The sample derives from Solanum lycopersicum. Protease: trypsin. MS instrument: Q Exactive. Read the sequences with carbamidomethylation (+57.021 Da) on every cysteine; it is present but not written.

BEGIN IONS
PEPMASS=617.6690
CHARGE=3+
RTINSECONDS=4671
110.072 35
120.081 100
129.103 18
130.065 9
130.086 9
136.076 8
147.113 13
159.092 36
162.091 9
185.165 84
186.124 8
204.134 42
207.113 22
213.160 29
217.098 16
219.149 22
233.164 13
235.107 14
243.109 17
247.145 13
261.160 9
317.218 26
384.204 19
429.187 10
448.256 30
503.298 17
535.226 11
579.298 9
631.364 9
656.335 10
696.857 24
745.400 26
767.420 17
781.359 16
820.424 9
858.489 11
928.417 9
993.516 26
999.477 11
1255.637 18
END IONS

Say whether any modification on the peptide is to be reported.
The answer is no.

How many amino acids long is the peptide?
The peptide is 17 residues long.

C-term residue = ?
It is lysine (K).

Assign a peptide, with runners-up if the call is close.
IVFVHGGGPEINQWLGK (0.99)

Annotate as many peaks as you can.
120.081 = imm(F), 185.165 = a(2), 204.134 = y(2), 159.092 = imm(W), 110.072 = imm(H), 213.160 = b(2), 993.516 = b(10), 745.400 = y(6), 317.218 = y(3), 696.857 = y(13)++, 219.149 = int. VF-CO, 384.204 = int. FVH, 129.103 = y(1)-H2O, 1255.637 = y(12), 243.109 = int. NQ, 767.420 = b(8), 503.298 = y(4), 247.145 = int. VF, 147.113 = y(1), 858.489 = y(7), 429.187 = int. NQW, 130.086 = y(1)-NH3, 186.124 = y(2)-H2O

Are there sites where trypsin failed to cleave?
Missed sites: 0.

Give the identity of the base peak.
The identity of the m/z 120.081 peak is imm(F): the immonium ion of phenylalanine.